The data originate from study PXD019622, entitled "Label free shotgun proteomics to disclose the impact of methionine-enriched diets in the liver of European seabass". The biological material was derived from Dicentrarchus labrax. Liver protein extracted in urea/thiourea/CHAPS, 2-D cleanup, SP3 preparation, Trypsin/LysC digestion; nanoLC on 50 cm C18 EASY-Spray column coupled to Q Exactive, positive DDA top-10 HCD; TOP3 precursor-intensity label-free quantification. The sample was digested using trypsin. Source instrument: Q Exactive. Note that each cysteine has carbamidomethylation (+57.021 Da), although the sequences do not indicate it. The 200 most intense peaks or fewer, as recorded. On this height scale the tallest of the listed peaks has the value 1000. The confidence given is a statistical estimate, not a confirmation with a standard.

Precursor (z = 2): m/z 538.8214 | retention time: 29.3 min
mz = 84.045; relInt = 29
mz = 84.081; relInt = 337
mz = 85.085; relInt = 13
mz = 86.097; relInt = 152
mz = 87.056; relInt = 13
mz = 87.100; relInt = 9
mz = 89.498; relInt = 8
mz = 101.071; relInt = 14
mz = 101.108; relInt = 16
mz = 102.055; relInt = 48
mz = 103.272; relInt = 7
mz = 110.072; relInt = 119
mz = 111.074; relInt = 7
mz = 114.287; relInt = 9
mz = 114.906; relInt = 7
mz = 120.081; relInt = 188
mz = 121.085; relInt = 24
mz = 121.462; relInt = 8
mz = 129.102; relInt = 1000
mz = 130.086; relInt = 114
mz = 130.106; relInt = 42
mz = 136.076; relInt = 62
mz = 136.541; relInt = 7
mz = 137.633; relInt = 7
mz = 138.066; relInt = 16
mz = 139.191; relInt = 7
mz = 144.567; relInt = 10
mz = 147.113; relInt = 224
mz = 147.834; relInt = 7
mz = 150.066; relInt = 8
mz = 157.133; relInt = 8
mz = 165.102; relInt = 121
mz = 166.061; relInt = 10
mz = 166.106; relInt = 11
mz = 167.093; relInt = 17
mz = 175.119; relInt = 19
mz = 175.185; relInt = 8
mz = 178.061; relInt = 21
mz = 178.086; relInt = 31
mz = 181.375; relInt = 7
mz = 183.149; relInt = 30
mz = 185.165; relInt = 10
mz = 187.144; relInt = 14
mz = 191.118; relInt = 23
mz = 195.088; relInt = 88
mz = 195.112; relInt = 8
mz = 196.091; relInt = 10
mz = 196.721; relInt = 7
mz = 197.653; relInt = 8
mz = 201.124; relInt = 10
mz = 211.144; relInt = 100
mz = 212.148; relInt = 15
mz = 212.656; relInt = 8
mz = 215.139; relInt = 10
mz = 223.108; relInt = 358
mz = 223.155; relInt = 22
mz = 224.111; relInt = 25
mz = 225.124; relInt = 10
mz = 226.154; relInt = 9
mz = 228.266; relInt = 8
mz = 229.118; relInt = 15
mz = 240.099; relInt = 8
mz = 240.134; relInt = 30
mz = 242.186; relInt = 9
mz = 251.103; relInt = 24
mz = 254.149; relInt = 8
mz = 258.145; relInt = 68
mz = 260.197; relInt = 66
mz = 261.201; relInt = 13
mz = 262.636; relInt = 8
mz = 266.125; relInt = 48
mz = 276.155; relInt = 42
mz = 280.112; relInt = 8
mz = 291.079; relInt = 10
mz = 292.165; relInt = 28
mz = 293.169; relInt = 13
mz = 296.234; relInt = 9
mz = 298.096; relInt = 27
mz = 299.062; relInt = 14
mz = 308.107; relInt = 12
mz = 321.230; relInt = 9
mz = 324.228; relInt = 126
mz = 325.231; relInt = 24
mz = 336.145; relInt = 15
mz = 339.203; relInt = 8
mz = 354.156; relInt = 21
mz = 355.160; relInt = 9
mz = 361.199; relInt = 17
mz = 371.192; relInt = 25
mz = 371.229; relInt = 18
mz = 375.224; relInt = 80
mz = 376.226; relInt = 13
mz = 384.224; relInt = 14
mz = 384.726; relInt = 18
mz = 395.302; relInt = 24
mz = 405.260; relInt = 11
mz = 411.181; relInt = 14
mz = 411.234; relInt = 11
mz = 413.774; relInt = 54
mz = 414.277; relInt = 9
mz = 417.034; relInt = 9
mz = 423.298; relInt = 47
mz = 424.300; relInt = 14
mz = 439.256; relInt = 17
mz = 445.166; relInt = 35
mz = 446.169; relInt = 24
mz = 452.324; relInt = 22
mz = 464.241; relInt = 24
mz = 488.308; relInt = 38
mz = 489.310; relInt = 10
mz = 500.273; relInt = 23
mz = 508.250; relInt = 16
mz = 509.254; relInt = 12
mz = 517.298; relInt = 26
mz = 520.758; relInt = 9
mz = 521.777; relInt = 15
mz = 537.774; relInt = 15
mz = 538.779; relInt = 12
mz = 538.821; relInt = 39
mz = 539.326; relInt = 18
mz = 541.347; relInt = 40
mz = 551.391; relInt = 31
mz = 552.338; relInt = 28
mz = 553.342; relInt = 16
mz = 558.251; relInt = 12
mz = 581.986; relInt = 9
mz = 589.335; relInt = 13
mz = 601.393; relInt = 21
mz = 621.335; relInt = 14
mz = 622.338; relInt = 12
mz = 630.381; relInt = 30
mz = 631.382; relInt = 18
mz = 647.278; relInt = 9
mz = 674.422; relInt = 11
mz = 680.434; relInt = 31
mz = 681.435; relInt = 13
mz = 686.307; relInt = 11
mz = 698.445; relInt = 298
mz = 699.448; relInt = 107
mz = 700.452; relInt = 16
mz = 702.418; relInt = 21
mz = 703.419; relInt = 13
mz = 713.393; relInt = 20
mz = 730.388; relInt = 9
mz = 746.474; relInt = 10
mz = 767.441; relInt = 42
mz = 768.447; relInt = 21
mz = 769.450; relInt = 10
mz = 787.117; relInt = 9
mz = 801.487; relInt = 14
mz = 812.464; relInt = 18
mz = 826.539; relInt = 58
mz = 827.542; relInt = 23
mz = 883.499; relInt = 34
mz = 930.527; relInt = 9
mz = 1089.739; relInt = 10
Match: SYKPLIVEK (99%)
Modifications: none
Explained intensity: 63%
Cleavages seen: 7 of 8
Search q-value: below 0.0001
From protein: Tumor necrosis factor ligand superfamily member 10 (A0A8C4H9Z6)
Residues: 305-313
Organism: Dicentrarchus labrax
Residues whose order the peaks leave open: S1-Y2
Matched peaks: 147.113 y1 +K | 276.155 y2 +E | 375.224 y3 +V | 488.308 y4 +I | 601.393 y5 +L | 698.445 y6 +P | 826.539 y7 +K | 413.774 y7²⁺ | 251.103 b2 +SY | 589.335 b5 +KPL | 702.418 b6 +I | 801.487 b7 +V | 930.527 b8 +E | 129.102 y1-H2O | 130.086 y1-NH3 | 258.145 y2-H2O | 680.434 y6-H2O | 405.260 y7-NH3²⁺ | 223.108 a2 | 674.422 a6 | 538.821 precursor²⁺ | 324.228 int(PLI) | 423.298 int(PLIV) | 452.324 int(KPLI) | 552.338 int(PLIVE) | 84.045 imm E-H2O | 84.081 imm K-NH3 | 86.097 imm L/I | 101.108 imm K | 102.055 imm E | 136.076 imm Y | 85.085 imm K-NH3+i | 87.100 imm L/I+i | 130.106 y1-H2O+i | 224.111 a2+i | 325.231 int(PLI)+i | 376.226 y3+i | 414.277 y7²⁺+i | 424.300 int(PLIV)+i | 489.310 y4+i | 539.326 precursor²⁺+i | 553.342 int(PLIVE)+i | 681.435 y6-H2O+i | 699.448 y6+i | 700.452 y6+2i | 703.419 b6+i | 827.542 y7+i
Likely also present: FCHIQELK/2 at m/z 537.77, with 260.197 y2 | 308.107 b2 | 445.166 b3 | 517.298 y4 | 558.251 b4 | 630.381 y5 | 686.307 b5 | 767.441 y6